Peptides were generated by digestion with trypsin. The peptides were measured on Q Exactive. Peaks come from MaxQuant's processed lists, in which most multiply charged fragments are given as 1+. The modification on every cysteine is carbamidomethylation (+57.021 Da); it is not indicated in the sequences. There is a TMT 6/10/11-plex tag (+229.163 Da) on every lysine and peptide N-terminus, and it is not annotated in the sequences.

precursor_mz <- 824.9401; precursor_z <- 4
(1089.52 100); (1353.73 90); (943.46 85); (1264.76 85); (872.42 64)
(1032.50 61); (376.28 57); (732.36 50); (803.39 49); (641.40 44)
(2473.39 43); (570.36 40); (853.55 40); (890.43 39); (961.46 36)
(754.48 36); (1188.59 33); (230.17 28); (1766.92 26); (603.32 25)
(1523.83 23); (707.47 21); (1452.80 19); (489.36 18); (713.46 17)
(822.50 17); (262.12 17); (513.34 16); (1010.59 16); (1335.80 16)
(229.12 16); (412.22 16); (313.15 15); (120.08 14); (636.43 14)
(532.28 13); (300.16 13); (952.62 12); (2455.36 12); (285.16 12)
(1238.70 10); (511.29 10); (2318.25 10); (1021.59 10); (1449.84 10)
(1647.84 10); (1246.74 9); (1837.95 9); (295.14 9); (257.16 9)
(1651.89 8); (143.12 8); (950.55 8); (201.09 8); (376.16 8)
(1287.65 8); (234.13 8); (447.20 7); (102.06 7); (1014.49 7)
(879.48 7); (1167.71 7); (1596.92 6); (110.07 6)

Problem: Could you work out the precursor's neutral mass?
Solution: 3295.731 Da, found by subtracting 1.00728 from the m/z and multiplying the difference by 4.

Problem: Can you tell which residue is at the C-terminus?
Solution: It is lysine (K).

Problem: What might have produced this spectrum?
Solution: AACAEASAAGVVEAVNFNAPSQVVIAGHK
Probability: 99%

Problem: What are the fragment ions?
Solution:
- 102.06: Imm-E
- 110.07: Imm-H
- 120.08: Imm-F
- 201.09: internal-AE
- 229.12: internal-VE
- 230.17: intact tag
- 234.13: internal-NF-CO
- 262.12: internal-NF
- 285.16: internal-AVN
- 295.14: internal-PSQ-H2O
- 300.16: internal-VEA
- 313.15: internal-PSQ
- 376.16: internal-NFN
- 376.28: y1+
- 412.22: internal-PSQV
- 447.20: internal-NFNA
- 511.29: internal-PSQVV
- 513.34: y2+
- 532.28: b3+
- 570.36: y3+
- 603.32: b4+
- 641.40: y4+
- 732.36: b5+
- 754.48: y5+
- 803.39: b6+
- 853.55: y6+
- 872.42: b7-H2O+
- 890.43: b7+
- 943.46: b8-H2O+
- 952.62: y7+
- 961.46: b8+
- 1014.49: b9-H2O+
- 1032.50: b9+
- 1089.52: b10+
- 1167.71: y9+
- 1188.59: b11+
- 1246.74: y10-H2O+
- 1264.76: y10+
- 1287.65: b12+
- 1335.80: y11+
- 1449.84: y12+
- 1596.92: y13+

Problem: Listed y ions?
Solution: y1, y2, y3, y4, y5, y6, y7, y9, y10, y11, y12 and y13.

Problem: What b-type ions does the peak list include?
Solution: b3, b4, b5, b6, b7, b8, b9, b10, b11 and b12.